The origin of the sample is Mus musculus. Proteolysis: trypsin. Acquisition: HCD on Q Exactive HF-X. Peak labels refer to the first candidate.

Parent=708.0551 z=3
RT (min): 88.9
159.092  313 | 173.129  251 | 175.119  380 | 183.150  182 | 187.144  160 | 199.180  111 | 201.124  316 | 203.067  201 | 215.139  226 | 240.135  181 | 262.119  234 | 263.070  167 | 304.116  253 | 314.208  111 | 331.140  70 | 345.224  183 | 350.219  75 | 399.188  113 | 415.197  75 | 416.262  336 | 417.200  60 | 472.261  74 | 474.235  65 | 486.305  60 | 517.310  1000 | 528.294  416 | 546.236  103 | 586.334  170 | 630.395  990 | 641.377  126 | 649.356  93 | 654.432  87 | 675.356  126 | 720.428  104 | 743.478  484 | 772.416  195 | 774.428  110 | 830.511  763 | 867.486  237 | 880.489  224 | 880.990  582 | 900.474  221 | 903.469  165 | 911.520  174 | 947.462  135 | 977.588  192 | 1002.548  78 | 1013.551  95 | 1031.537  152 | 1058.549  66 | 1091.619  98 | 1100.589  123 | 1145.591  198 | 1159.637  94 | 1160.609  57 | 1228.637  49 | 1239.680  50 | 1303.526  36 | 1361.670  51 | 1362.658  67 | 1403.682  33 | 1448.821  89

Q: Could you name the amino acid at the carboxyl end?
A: Arginine, R.

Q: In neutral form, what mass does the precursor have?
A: By the relation M = (m/z − 1.00728) × 3, M is 2121.143 Da.

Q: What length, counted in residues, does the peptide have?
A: The peptide is 19 residues long.

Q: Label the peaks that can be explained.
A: 517.31 is y5; 630.40 is y6; 830.51 is y8; 743.48 is y7; 175.12 is y1; 416.26 is y4; 201.12 is int SL; 304.12 is b3; 173.13 is int SL-CO; 262.12 is int FN; 215.14 is int TL; 203.07 is b2; 1145.59 is b10; 977.59 is y9; 345.22 is y3; 187.14 is int TL-CO; 1031.54 is b9; 399.19 is b4-H2O; 314.21 is int SLI; 546.24 is b5; 1091.62 is y10; 1448.82 is y13; 1362.66 is b12-NH3; 417.20 is b4; 486.31 is int KPLF; 1361.67 is b12-H2O

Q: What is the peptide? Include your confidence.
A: SDTLEKPLFNFSLITAGLR (99%)
Further peaks fit a co-eluting peptide: LDWVEVGLQVCR (2+, m/z 708.87): 415.20 is b3; 774.43 is y7; 903.47 is y8; 1002.55 is y9